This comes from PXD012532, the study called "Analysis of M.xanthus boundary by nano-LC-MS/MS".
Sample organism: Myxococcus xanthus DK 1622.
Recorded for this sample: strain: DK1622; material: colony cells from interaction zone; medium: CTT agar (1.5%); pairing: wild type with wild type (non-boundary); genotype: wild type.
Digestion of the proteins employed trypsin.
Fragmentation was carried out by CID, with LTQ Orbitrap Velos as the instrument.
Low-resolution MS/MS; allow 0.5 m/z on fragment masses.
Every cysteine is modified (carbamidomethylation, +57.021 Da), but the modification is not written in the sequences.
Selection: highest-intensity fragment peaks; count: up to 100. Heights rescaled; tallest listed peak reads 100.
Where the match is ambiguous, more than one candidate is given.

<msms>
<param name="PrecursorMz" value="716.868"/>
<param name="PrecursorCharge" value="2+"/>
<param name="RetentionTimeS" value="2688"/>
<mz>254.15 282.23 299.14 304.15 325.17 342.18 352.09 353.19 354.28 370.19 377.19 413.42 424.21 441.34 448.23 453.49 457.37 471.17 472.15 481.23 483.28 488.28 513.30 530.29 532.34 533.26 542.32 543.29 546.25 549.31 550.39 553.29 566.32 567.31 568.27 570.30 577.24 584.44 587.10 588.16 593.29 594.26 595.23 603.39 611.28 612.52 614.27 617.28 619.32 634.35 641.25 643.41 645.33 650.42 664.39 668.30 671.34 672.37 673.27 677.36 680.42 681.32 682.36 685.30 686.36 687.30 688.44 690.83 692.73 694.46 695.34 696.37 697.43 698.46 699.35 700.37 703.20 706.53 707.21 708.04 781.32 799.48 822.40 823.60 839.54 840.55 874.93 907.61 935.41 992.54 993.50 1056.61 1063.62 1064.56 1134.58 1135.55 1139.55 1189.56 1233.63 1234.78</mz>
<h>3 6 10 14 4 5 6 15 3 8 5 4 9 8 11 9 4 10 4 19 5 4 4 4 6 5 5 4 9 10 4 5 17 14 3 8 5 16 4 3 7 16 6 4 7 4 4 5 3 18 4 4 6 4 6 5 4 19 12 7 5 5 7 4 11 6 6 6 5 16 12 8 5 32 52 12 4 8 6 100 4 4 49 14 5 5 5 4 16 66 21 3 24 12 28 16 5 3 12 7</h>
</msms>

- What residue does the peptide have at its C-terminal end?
  K, that is, lysine.

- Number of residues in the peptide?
  15 residues.

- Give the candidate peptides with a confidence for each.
  1. QAVAAGLTSGEATEK, probability 99%

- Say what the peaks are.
  m/z 708.04: parent-H2O++
m/z 992.54: y10
m/z 822.40: y8
m/z 1134.58: y12
m/z 1063.62: y11
m/z 993.50: y10 13C
m/z 481.23: b6-NH3
m/z 634.35: y6
m/z 1135.55: y12 13C
m/z 594.26: b7-NH3
m/z 935.41: y9
m/z 694.46: b8-H2O
m/z 353.19: b4-NH3
m/z 1064.56: y11 13C
m/z 1233.63: y13
m/z 448.23: y4
m/z 299.14: b3
m/z 424.21: b5-NH3
m/z 370.19: b4
m/z 441.34: b5
m/z 1234.78: y13 13C
m/z 611.28: b7
m/z 593.29: b7-H2O
m/z 282.23: b3-NH3
m/z 595.23: b7-NH3 13C
m/z 577.24: y5
m/z 1139.55: b13-H2O
m/z 377.19: y3
m/z 839.54: b10-NH3
m/z 342.18: a4
m/z 799.48: b9
m/z 1056.61: b12
m/z 354.28: b4-NH3 13C

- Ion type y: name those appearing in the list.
  y3, y4, y5, y6, y8, y9, y10, y11, y12 and y13.

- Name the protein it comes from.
  Alkaline phosphatase (MXAN_1389, Q1DCH7), residues 428 to 442.

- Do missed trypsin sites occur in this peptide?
  No missed sites.